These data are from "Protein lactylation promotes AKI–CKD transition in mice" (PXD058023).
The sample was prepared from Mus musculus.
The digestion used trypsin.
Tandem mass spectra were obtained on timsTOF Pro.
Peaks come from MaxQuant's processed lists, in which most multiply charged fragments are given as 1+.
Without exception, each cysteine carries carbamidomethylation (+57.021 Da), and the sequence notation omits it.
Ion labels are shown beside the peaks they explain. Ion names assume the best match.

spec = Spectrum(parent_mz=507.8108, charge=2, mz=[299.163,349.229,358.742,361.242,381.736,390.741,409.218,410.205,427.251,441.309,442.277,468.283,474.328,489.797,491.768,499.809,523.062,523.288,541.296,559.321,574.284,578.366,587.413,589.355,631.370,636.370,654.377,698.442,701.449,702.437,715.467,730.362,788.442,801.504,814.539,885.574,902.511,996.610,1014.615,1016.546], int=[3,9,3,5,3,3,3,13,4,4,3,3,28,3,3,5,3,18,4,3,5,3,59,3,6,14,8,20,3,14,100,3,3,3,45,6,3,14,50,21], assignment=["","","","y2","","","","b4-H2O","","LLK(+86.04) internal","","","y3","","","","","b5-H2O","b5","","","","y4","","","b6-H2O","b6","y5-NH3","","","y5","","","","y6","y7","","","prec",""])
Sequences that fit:
1. EAVQLLK(+86.04)K - 0.80
2. EAVQLLKK(+86.04) - 0.10
The site of the modification is ambiguous.
Measured neutral mass: 1013.607 Da